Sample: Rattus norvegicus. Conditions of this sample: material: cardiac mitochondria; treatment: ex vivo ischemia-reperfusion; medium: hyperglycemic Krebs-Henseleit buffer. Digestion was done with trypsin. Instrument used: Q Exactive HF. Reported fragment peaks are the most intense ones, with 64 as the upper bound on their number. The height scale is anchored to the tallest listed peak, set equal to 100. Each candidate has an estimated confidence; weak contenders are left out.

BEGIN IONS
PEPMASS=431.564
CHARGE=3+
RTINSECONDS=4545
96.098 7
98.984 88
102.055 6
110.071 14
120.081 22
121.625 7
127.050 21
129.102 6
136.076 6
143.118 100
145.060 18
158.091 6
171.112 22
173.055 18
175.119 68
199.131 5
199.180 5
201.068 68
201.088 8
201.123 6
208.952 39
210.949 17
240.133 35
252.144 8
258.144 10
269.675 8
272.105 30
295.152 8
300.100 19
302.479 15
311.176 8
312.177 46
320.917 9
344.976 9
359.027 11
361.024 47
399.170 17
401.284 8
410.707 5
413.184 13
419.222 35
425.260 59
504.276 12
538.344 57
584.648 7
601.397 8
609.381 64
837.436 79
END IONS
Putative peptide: DGLGLC[+125.0477]ALIHR - 0.99
Modifications: N-ethylmaleimide on C6
Elemental formula: C56H93N17O16S
Calculated monoisotopic mass: 1291.6707 Da
Backbone bonds with an ion: 8 of 10
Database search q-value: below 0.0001
Source protein: Actinin alpha 2 (Actn2, A0A8I6ARF4)
Protein's organism: Rattus norvegicus
Interpreted peaks: 175.119 [y1], 312.177 [y2], 425.260 [y3], 538.344 [y4], 269.675 [y4^2], 609.381 [y5], 837.436 [y6], 419.222 [y6^2], 504.276 [y8^2], 173.055 [b2], 158.091 [y1-NH3], 295.152 [y2-NH3], 410.707 [y6-NH3^2], 145.060 [a2], 258.144 [a3], 143.118 [GL-CO internal], 171.112 [GL internal], 272.105 [C[+125.0477]A-CO internal], 300.100 [C[+125.0477]A internal], 399.170 [GLC[+125.0477] internal], 413.184 [LC[+125.0477]A internal], 110.071 [Imm-H]